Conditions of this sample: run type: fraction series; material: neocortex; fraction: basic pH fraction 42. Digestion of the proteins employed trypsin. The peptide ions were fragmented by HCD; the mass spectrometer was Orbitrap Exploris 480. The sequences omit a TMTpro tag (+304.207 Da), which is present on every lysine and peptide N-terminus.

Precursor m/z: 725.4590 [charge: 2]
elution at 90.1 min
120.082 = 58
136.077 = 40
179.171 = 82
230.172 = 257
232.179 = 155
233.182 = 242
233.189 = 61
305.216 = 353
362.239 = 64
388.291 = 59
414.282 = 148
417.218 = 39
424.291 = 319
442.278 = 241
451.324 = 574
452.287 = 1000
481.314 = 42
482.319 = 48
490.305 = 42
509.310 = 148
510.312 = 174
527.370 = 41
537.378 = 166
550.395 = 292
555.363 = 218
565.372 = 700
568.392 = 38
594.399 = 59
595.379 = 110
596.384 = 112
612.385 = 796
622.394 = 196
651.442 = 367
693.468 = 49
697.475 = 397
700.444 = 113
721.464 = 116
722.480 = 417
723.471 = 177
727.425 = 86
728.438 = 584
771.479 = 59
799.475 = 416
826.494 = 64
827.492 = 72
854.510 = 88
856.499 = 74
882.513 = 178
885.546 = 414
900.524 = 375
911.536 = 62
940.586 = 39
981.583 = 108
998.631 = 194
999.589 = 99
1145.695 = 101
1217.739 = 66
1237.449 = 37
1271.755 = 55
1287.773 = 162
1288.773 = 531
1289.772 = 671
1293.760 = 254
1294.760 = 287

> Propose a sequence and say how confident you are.
FIYATVK
Certainty: 0.99

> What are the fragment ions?
120.082 imm(F), 136.077 imm(Y), 305.216 cleaved tag, 424.291 a1, 451.324 y1, 452.287 b1, 537.378 a2, 550.395 y2, 565.372 b2, 651.442 y3, 700.444 a3, 722.480 y4, 728.438 b3, 771.479 a4, 799.475 b4, 882.513 b5-H2O, 885.546 y5, 900.524 b5, 981.583 b6-H2O, 998.631 y6, 999.589 b6

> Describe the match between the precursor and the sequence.
Referenced to the computed m/z of 725.4517, the error is +10.1 ppm.

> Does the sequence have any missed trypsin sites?
Zero.

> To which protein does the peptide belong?
Glutamate receptor ionotropic, NMDA 1 (Grin1, P35438), residues 679 to 685.

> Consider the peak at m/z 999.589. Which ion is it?
m/z 999.589 is identified as b6, representing the first 6 residues (FIYATV), charge 1+.